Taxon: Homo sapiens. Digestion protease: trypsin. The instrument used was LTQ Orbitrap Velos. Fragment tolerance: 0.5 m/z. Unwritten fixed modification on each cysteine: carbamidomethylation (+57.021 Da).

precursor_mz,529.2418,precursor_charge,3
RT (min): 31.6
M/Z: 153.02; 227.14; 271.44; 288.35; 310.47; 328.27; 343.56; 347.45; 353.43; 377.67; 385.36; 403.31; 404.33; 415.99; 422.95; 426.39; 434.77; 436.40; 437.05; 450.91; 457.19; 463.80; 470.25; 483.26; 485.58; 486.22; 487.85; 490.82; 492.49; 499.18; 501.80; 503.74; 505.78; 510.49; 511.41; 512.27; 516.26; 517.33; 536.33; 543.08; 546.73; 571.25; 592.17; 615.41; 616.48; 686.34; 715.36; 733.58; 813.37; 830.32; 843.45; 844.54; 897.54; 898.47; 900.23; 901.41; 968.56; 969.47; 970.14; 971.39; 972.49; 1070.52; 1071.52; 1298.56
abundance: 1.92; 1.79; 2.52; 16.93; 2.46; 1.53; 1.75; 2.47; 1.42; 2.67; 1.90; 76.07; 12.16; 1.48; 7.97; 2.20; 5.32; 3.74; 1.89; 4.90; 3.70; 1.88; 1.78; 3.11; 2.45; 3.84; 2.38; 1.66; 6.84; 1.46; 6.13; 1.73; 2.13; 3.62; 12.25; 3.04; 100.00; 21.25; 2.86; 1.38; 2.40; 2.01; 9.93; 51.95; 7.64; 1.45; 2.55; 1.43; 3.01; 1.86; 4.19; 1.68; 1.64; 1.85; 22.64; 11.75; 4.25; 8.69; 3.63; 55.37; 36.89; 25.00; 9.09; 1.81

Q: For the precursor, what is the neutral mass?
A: By the relation M = (m/z − 1.00728) × 3, M is 1584.704 Da.

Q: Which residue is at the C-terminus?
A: R, arginine.

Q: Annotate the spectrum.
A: {"y9++": 536.33, "b9": 969.47, "a10": 1070.52}

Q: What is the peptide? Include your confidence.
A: NVGM[Oxidation]PVAHM[Oxidation]ESPER 0.85

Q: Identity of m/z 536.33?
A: m/z 536.33 is labelled y9++, which refers to the last 9 residues (VAHMESPER), charge 2+.

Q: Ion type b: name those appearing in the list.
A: b9.

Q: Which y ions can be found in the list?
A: y9.